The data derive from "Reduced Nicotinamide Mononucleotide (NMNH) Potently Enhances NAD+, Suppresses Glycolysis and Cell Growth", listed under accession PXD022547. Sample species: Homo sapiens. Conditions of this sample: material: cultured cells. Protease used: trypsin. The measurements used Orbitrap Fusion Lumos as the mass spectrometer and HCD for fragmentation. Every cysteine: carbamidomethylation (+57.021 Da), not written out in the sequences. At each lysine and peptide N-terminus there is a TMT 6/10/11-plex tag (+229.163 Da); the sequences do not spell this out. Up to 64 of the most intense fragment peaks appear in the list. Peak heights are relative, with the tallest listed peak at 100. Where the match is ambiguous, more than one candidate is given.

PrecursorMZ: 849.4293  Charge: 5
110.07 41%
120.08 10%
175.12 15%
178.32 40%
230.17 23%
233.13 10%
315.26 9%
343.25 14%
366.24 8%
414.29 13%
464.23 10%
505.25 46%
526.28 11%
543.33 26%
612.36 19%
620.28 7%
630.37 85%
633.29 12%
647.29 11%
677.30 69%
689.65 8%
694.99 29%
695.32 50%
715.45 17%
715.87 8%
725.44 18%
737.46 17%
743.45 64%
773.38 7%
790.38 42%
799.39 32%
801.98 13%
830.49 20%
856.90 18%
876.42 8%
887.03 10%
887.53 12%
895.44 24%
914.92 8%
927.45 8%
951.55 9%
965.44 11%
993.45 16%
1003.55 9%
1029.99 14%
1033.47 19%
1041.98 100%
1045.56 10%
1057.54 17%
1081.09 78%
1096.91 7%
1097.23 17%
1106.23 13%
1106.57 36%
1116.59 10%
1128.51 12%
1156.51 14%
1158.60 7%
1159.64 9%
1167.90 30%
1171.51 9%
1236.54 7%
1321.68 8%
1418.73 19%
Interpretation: IAESIPYLKEGIESGDPGTDDGRFYFHLGDAMQR, probability 99%
Modified residues: only the fixed ones | Explained intensity: 74% | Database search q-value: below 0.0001 | From protein: Aspartyl/asparaginyl beta-hydroxylase (ASPH, Q12797)
Ions assigned: imm(H) (110.07) | imm(F) (120.08) | y1+ (175.12) | intact tag (230.17) | a1+ (315.26) | b1+ (343.25) | b2+ (414.29) | y8++ (464.23) | y4+ (505.25) | b3+ (543.33) | b4-H2O+ (612.36) | y5+ (620.28) | b4+ (630.37) | y6+ (677.30) | y18+++ (694.99) | y18+++ 13C (695.32) | a5+ (715.45) | b5-H2O+ (725.44) | b9++ (737.46) | b5+ (743.45) | y7+ (790.38) | y13++ (799.39) | b10++ (801.98) | b11++ (830.49) | y14++ (856.90) | b12++ (887.03) | b12++ 13C (887.53) | y8+ (927.45) | b13++ (951.55) | y17++ (993.45) | y18-NH3++ (1033.47) | y18++ (1041.98) | b16++ (1081.09) | b26+++ (1106.23) | b26+++ 13C (1106.57) | y21++ (1171.51)